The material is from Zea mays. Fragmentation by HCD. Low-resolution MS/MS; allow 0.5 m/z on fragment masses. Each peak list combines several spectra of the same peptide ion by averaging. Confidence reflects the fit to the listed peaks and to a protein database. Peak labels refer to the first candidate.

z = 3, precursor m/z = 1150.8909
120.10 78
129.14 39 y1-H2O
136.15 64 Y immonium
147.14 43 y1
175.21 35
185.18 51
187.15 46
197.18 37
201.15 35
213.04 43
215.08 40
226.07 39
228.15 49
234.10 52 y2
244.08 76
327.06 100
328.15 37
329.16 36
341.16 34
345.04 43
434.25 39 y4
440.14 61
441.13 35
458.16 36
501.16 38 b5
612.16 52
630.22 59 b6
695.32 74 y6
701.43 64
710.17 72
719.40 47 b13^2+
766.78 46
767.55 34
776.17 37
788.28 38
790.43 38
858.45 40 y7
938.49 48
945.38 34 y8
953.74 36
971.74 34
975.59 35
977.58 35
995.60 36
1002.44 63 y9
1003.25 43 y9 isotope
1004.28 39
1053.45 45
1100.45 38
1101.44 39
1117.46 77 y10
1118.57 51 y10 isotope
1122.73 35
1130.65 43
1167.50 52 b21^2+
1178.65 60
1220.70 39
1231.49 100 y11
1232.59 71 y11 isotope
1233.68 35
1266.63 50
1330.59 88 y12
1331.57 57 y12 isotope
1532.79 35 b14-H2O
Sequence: EDGAQEIIEHITTLINETIVNDGSYNM(+15.99)SLSK (high)
Elemental formula: C146H236N38O56S
Share of listed intensity explained: 38%
Order not shown by the fragments: E1-Q5, I7-T13, L14-I19, N26-M27, S28-L29